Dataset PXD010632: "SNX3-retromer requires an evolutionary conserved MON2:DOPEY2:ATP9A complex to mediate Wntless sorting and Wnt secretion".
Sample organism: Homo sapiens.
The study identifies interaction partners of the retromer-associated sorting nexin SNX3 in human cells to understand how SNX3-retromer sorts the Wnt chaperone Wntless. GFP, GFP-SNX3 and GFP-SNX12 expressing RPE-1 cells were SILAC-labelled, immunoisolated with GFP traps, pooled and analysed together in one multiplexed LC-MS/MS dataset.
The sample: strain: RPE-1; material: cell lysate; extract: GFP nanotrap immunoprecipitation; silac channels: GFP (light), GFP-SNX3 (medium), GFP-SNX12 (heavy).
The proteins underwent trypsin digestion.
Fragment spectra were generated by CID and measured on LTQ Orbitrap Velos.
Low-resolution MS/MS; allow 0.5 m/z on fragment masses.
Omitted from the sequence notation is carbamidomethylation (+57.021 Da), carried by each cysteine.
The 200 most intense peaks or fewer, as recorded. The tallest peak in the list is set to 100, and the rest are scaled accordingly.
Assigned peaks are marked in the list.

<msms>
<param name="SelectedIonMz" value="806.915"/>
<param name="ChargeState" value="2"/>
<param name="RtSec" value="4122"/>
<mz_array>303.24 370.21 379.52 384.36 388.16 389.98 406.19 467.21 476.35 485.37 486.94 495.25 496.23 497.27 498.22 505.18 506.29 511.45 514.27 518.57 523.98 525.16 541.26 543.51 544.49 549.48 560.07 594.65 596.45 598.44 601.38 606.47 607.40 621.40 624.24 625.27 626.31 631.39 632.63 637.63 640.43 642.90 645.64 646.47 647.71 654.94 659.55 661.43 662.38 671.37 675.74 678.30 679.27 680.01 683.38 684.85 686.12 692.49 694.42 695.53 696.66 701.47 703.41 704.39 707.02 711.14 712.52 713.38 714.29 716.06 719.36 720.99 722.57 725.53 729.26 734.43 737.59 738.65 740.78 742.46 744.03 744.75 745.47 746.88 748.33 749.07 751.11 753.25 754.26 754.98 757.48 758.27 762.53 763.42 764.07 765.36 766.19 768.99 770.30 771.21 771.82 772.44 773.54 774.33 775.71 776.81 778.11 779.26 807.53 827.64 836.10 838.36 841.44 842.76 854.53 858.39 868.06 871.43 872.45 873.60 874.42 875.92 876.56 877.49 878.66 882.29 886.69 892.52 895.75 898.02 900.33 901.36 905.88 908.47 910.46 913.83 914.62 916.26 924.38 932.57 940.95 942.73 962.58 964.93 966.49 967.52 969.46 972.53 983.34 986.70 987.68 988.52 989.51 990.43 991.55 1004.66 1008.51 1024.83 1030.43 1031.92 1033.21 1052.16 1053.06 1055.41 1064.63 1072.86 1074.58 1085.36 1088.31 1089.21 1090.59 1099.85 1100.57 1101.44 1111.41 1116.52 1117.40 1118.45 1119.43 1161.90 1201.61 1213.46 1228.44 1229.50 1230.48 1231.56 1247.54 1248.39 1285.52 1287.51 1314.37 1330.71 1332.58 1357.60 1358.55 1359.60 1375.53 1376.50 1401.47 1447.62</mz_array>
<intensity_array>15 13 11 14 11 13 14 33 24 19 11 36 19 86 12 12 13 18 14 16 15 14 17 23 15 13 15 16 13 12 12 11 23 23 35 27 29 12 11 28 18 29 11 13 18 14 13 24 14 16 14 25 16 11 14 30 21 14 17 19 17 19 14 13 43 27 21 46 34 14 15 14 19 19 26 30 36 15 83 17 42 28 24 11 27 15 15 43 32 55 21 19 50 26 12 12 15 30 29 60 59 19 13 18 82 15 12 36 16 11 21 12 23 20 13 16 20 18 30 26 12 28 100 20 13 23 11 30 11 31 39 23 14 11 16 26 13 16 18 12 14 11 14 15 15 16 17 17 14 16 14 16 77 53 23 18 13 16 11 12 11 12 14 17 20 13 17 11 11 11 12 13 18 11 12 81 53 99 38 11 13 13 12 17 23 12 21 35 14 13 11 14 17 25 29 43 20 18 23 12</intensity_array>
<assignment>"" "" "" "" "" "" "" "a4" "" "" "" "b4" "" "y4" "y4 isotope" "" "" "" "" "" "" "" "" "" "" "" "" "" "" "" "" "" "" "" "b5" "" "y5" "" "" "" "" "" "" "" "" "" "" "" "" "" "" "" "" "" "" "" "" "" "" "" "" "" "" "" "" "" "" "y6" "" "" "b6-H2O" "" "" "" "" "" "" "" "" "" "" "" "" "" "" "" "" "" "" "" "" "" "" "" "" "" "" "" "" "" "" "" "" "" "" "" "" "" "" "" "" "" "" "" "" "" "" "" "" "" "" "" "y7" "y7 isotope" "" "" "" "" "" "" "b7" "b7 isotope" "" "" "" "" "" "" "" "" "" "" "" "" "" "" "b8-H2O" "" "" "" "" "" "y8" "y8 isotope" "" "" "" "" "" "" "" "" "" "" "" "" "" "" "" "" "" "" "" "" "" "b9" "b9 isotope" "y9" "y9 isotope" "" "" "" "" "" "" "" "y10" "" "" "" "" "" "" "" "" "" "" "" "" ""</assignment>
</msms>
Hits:
* AR[+10.0083]QEELYSELQAR[+10.0083] 99%
Formula: C55[13C]12H109N13[15N]8O24 | Monoisotopic mass: 1611.8120 Da | Bond coverage: 7 of 12 | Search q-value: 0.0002 | Organism: Homo sapiens | Neutral mass: 1611.815 Da